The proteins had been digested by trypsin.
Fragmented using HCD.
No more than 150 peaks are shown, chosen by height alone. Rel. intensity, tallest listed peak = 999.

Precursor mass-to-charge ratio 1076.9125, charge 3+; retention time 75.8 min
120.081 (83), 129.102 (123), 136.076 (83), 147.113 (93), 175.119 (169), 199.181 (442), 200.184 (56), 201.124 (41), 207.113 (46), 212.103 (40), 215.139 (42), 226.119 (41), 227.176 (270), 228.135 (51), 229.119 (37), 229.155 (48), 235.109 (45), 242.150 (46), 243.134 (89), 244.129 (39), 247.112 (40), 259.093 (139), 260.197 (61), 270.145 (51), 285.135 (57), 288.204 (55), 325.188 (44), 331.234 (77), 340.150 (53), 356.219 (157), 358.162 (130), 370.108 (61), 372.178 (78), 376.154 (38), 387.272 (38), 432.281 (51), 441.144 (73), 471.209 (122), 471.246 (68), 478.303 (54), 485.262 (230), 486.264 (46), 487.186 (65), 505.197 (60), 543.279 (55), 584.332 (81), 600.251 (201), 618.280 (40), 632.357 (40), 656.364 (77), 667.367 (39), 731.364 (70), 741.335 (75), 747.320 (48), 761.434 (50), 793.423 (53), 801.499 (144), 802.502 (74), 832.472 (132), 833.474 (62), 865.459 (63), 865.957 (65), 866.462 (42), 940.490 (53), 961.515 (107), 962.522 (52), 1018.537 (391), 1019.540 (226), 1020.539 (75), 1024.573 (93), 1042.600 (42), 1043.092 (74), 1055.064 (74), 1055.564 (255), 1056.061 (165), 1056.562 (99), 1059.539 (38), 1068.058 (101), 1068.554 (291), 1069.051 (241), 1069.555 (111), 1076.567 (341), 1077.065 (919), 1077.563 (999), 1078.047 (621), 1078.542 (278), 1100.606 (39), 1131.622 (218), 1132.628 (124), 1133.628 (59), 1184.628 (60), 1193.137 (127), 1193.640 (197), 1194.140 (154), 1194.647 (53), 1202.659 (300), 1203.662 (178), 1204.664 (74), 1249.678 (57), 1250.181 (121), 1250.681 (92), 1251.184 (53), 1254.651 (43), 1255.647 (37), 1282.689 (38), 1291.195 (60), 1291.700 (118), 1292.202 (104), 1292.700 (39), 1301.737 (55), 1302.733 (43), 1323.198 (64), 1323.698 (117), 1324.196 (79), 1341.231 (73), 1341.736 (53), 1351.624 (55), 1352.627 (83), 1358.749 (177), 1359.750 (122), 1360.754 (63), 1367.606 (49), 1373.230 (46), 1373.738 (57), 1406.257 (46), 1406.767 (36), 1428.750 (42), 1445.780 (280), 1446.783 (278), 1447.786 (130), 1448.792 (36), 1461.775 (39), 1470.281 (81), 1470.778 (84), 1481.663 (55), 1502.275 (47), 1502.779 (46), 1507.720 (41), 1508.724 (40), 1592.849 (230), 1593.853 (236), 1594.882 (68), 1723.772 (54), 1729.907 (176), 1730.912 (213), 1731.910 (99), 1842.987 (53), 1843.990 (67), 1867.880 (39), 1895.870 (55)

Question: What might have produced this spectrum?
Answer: LIEEVM(ox)IGEDKLIHFSGVALGEAC(cam)TIVLR (confidence 99%)

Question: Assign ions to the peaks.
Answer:
m/z 175.12: y(1)
m/z 288.20: y(2)
m/z 387.27: y(3)
m/z 761.43: y(6)
m/z 832.47: y(7)
m/z 961.52: y(8)
m/z 1018.54: y(9)
m/z 1131.62: y(10)
m/z 1202.66: y(11)
m/z 1301.74: y(12)
m/z 1358.75: y(13)
m/z 1445.78: y(14)
m/z 1592.85: y(15)
m/z 1729.91: y(16)
m/z 865.46: y(16) 2+
m/z 1842.99: y(17)
m/z 1193.14: y(22) 2+
m/z 1249.68: y(23) 2+
m/z 1323.20: y(24) 2+
m/z 227.18: b(2)
m/z 356.22: b(3)
m/z 485.26: b(4)
m/z 584.33: b(5)
m/z 731.36: b(6)
m/z 1428.75: y(14)-NH3
m/z 1291.20: y(24)-CH4SO 2+
m/z 667.37: b(6)-CH4SO
m/z 199.18: a(2)
m/z 201.12: int. EV-CO
m/z 207.11: int. FS-CO
m/z 215.14: int. TI
m/z 228.14: int. GVA
m/z 229.12: int. EV
m/z 235.11: int. FS
m/z 242.15: int. ALG
m/z 243.13: int. IE
m/z 244.13: int. DK
m/z 247.11: int. VM(ox)
m/z 259.09: int. EE
m/z 285.14: int. HF
m/z 340.15: int. EEV-H2O
m/z 358.16: int. EEV
m/z 372.18: int. IEE
m/z 376.15: int. EVM(ox)
m/z 471.25: int. IEEV
m/z 505.20: int. EEVM(ox)
m/z 120.08: F immonium
m/z 200.18: a(2) iso1
m/z 486.26: b(4) iso1
m/z 833.47: y(7) iso1
m/z 865.96: y(16) 2+ iso1
m/z 866.46: y(16) 2+ iso2
m/z 962.52: y(8) iso1
m/z 1019.54: y(9) iso1
m/z 1020.54: y(9) iso2
m/z 1132.63: y(10) iso1
m/z 1133.63: y(10) iso2
m/z 1193.64: y(22) 2+ iso1
m/z 1194.14: y(22) 2+ iso2
m/z 1194.65: y(22) 2+ iso3
m/z 1203.66: y(11) iso1
m/z 1204.66: y(11) iso2
m/z 1250.18: y(23) 2+ iso1
m/z 1250.68: y(23) 2+ iso2
m/z 1251.18: y(23) 2+ iso3
m/z 1291.70: y(24)-CH4SO 2+ iso1
m/z 1292.20: y(24)-CH4SO 2+ iso2
m/z 1292.70: y(24)-CH4SO 2+ iso3
m/z 1302.73: y(12) iso1
m/z 1323.70: y(24) 2+ iso1
m/z 1324.20: y(24) 2+ iso2
m/z 1359.75: y(13) iso1
m/z 1360.75: y(13) iso2
m/z 1446.78: y(14) iso1
m/z 1447.79: y(14) iso2
m/z 1448.79: y(14) iso3
m/z 1593.85: y(15) iso1
m/z 1730.91: y(16) iso1
m/z 1731.91: y(16) iso2
m/z 1843.99: y(17) iso1

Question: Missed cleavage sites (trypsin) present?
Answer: 1, C-terminal to K11.

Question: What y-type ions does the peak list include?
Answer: y1, y2, y3, y6, y7, y8, y9, y10, y11, y12, y13, y14, y15, y16, y17, y22, y23 and y24.

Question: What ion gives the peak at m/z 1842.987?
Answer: mz=1842.987; ion=y(17); description=the last 17 residues (IHFSGVALGEACTIVLR), charge 1+